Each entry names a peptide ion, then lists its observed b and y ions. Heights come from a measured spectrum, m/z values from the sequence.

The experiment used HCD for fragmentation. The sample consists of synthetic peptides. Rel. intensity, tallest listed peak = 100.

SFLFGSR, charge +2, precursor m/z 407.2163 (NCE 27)
{175.1190, 5} = y1
{233.6241, 1} = y4^2
{235.1077, 56} = b2
{262.1510, 2} = y2
{290.1661, 3} = y5^2
{319.1725, 33} = y3
{348.1918, 7} = b3
{363.7003, 1} = y6^2
{466.2408, 88} = y4
{495.2602, 1} = b4
{579.3250, 100} = y5
{726.3933, 1} = y6

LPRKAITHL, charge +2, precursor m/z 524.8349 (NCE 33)
{132.1019, 6} = y1
{269.1608, 32} = y2
{370.2085, 7} = y3
{459.2876, 75} = b8^2
{468.2929, 100} = y8^2
{566.3773, 6} = b5
{679.4614, 17} = b6
{682.4246, 5} = y6
{780.5090, 20} = b7
{935.5785, 6} = y8

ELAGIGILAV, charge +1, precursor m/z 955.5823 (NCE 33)
{118.0863, 1} = y1
{189.1234, 9} = y2
{243.1339, 27} = b2
{302.2074, 8} = y3
{314.1711, 17} = b3
{371.1925, 67} = b4
{484.2766, 29} = b5
{541.2980, 100} = b6
{642.4185, 1} = y7
{654.3821, 40} = b7
{767.4662, 7} = b8
{838.5033, 2} = b9

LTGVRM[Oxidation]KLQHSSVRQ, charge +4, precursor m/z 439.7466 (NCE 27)
{147.0764, 1} = y1
{215.1390, 6} = b2
{288.6586, 1} = y5^2
{303.1775, 1} = y2
{357.1881, 3} = y6^2
{394.2255, 1} = b10^3
{401.7338, 1} = b7^2
{402.2459, 2} = y3
{421.2174, 1} = y7^2
{423.2362, 1} = b11^3
{462.5858, 1} = y11^3
{477.7594, 1} = y8^2
{485.2697, 1} = b13^3
{489.2780, 5} = y4
{495.6087, 1} = y12^3
{514.6158, 61} = y13^3
{522.3051, 1} = b9^2
{541.8069, 1} = y9^2
{548.2984, 100} = y14^3
{576.3100, 8} = y5
{590.8346, 1} = b10^2
{713.3689, 3} = y6
{802.4604, 1} = b7
{841.4275, 1} = y7

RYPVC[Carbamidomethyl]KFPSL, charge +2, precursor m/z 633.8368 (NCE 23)
{316.1867, 77} = y3
{320.1717, 5} = b2
{463.2551, 16} = y4
{476.2471, 11} = b7^2
{516.2929, 7} = b4
{524.7735, 19} = b8^2
{568.2895, 19} = b9^2
{804.4185, 23} = b6
{951.4869, 100} = b7

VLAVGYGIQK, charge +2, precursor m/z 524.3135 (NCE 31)
{147.1128, 11} = y1
{213.1598, 74} = b2
{275.1714, 12} = y2
{284.1969, 42} = b3
{382.7187, 3} = y7^2
{383.2653, 3} = b4
{388.2554, 3} = y3
{418.2372, 1} = y8^2
{445.2769, 10} = y4
{603.3501, 2} = b6
{608.3402, 9} = y5
{660.3715, 3} = b7
{665.3617, 62} = y6
{764.4301, 36} = y7
{835.4672, 100} = y8
{948.5513, 13} = y9

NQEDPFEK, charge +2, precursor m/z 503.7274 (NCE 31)
{147.1128, 15} = y1
{243.1088, 20} = b2
{260.6419, 2} = y4^2
{276.1554, 14} = y2
{372.1514, 4} = b3
{423.2238, 9} = y3
{446.7060, 2} = y7^2
{520.2766, 100} = y4
{635.3035, 34} = y5
{764.3461, 44} = y6
{860.3421, 1} = b7
{892.4047, 2} = y7

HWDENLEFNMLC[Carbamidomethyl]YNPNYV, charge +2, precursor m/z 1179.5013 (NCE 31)
{281.1496, 12} = y2
{324.1455, 27} = b2
{395.1925, 10} = y3
{439.1725, 8} = b3
{492.2453, 100} = y4
{568.2150, 17} = b4
{593.2516, 5} = b9^2
{606.2882, 20} = y5
{658.7719, 11} = b10^2
{682.2579, 20} = b5
{795.3292, 40} = b12^2
{795.3420, 40} = b6
{924.3846, 57} = b7
{982.4088, 6} = b15^2
{1071.4530, 26} = b8
{1185.4960, 41} = b9
{1316.5365, 36} = b10
{1429.6205, 37} = b11
{1589.6511, 17} = b12
{1752.7145, 11} = b13
{1866.7574, 20} = b14

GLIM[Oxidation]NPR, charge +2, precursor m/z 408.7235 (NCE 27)
{171.1128, 21} = b2
{175.1190, 4} = y1
{267.1287, 2} = y4^2
{272.1717, 16} = y2
{284.1969, 9} = b3
{323.6707, 54} = y5^2
{380.2127, 5} = y6^2
{386.2146, 37} = y3
{431.2323, 2} = b4
{533.2501, 100} = y4
{646.3341, 84} = y5

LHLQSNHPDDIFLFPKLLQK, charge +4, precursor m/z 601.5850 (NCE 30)
{147.1128, 25} = y1
{251.1503, 100} = b2
{275.1714, 6} = y2
{363.7473, 67} = y6^2
{364.2343, 35} = b3
{388.2554, 7} = y3
{415.7170, 14} = b7^2
{437.2815, 21} = y7^2
{492.2929, 4} = b4
{493.8235, 2} = y8^2
{501.3395, 14} = y4
{521.7569, 3} = b9^2
{525.3044, 30} = y13^3
{567.3577, 3} = y9^2
{570.9908, 4} = y14^3
{579.2703, 43} = b10^2
{623.8997, 4} = y10^2
{629.4344, 10} = y5
{635.8124, 71} = b11^2
{638.0157, 6} = y16^3
{672.6949, 5} = b17^3
{680.7020, 8} = y17^3
{693.3679, 12} = b6
{709.3466, 90} = b12^2
{718.3966, 67} = y18^3
{726.4872, 96} = y6
{738.9267, 5} = y12^2
{764.0829, 7} = y19^3
{765.8886, 32} = b13^2
{787.4531, 27} = y13^2
{830.4268, 13} = b7
{839.4229, 8} = b14^2
{855.9825, 2} = y14^2
{873.5557, 22} = y7
{956.5200, 4} = y16^2
{986.6397, 8} = y8
{1133.7081, 3} = y9
{1417.6859, 2} = b12

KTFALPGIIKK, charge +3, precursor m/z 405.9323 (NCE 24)
{147.1128, 4} = y1
{194.6496, 1} = y3^2
{224.6314, 1} = b4^2
{230.1499, 1} = b2
{251.1916, 2} = y4^2
{275.2078, 4} = y2
{281.1734, 1} = b5^2
{328.2287, 100} = y6^2
{329.6998, 1} = b6^2
{358.2105, 1} = b7^2
{377.2183, 2} = b3
{384.7707, 2} = y7^2
{388.2918, 10} = y3
{420.2893, 1} = y8^2
{448.2554, 48} = b4
{493.8235, 5} = y9^2
{501.3759, 5} = y4
{535.3420, 1} = b10^2
{544.3474, 11} = y10^2
{558.3973, 27} = y5
{561.3395, 45} = b5
{655.4501, 61} = y6
{715.4138, 8} = b7
{768.5342, 2} = y7
{828.4978, 2} = b8
{839.5713, 4} = y8
{941.5818, 1} = b9

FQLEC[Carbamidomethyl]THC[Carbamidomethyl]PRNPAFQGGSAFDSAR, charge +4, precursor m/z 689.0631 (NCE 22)
{175.1190, 3} = y1
{246.1561, 3} = y2
{276.1343, 14} = b2
{298.1454, 13} = y5^2
{333.1881, 15} = y3
{333.6639, 9} = y6^2
{377.1799, 7} = y7^2
{405.6907, 4} = y8^2
{434.2014, 6} = y9^2
{448.2150, 43} = y4
{481.8801, 1} = b11^3
{498.2307, 12} = y10^2
{514.2310, 3} = b12^3
{537.9100, 20} = b13^3
{571.7649, 8} = y11^2
{586.9328, 10} = b14^3
{595.2834, 90} = y5
{629.6190, 27} = b15^3
{648.6262, 25} = b16^3
{666.3206, 37} = y6
{667.6333, 10} = b17^3
{696.6440, 7} = b18^3
{722.3165, 19} = b11^2
{753.3526, 22} = y7
{806.3614, 100} = b13^2
{810.3741, 21} = y8
{867.3955, 67} = y9
{869.3923, 10} = y23^3
{879.8956, 75} = b14^2
{943.9249, 30} = b15^2
{972.4356, 9} = b16^2
{995.4541, 6} = y10
{1000.9464, 15} = b17^2
{1044.4624, 10} = b18^2
{1079.9810, 8} = b19^2

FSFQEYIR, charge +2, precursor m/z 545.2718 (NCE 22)
{175.1190, 21} = y1
{235.1077, 65} = b2
{288.2030, 11} = y2
{354.6874, 3} = y5^2
{382.1761, 5} = b3
{428.2216, 100} = y6^2
{451.2664, 24} = y3
{471.7376, 11} = y7^2
{510.2347, 11} = b4
{580.3090, 46} = y4
{639.2773, 5} = b5
{708.3675, 47} = y5
{802.3406, 3} = b6
{855.4359, 64} = y6
{915.4247, 3} = b7
{942.4680, 30} = y7